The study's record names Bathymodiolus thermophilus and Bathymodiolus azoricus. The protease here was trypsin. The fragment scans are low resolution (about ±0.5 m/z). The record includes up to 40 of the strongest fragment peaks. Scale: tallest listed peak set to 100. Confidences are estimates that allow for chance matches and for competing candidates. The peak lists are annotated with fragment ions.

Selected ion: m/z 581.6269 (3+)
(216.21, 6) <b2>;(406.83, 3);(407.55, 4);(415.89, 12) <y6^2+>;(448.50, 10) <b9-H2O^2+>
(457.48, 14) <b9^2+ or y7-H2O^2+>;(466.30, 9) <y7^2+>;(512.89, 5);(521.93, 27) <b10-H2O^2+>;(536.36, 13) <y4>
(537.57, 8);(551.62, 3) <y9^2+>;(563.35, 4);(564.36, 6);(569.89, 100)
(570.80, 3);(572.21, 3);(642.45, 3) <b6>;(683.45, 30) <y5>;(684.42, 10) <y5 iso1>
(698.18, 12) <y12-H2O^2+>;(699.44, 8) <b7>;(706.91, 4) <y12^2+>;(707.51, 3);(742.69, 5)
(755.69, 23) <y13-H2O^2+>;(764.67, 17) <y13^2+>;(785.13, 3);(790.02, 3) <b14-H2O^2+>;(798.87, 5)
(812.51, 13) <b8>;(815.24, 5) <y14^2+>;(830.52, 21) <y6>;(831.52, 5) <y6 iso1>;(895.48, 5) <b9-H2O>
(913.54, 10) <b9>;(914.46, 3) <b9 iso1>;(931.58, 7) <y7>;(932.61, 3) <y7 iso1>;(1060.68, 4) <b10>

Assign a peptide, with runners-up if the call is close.
NTDPLTGLTFFEM[+15.9949]IK [99%]

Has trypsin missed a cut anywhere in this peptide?
None.